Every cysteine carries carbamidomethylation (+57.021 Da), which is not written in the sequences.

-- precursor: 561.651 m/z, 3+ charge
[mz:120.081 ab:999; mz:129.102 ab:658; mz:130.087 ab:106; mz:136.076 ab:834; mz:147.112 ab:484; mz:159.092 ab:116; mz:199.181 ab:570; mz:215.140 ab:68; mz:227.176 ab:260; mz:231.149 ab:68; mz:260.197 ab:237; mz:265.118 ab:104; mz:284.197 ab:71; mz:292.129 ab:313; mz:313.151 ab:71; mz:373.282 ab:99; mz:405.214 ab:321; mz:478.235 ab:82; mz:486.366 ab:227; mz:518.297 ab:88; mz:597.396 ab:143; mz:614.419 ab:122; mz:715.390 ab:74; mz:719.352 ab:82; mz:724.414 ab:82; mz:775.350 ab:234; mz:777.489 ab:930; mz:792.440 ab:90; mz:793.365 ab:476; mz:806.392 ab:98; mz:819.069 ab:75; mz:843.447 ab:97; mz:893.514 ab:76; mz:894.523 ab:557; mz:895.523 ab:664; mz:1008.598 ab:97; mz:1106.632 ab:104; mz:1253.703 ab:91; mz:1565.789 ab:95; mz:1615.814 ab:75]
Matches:
#1 VN(+0.98)SKFDTIYQILLK: 99%
Molecular formula: C79H127N17O23; Theoretical neutral mass: 1681.9291 Da; Explained intensity: 74%; Cleavages seen: 10 of 13; Organism: Homo sapiens; Precursor neutral mass: 1681.931 Da; Order not fixed by the main ion series: N2-K4, D6-T7
Marked peaks: imm. F at 120.081, y6 at 777.489, imm. Y at 136.076, y1-H2O at 129.102, int. IL-CO at 199.181, y1 at 147.112, b7 at 793.365, int. IYQ at 405.214, int. YQ at 292.129, int. IL at 227.176, y2 at 260.197, b7-H2O at 775.350, y4 at 486.366, y5-NH3 at 597.396, y5 at 614.419, y1-NH3 at 130.087, y9 at 1106.632, y3 at 373.282, y10 at 1253.703, y13²⁺ at 792.440, int. IYQI at 518.297, int. TI at 215.140

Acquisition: Derived from Homo sapiens. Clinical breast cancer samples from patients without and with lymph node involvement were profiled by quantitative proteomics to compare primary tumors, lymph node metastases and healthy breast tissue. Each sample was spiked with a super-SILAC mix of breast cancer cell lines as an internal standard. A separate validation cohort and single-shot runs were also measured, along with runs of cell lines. Recorded for this sample: strain: MCF7; material: cell line. enzyme=trypsin. These are HCD spectra.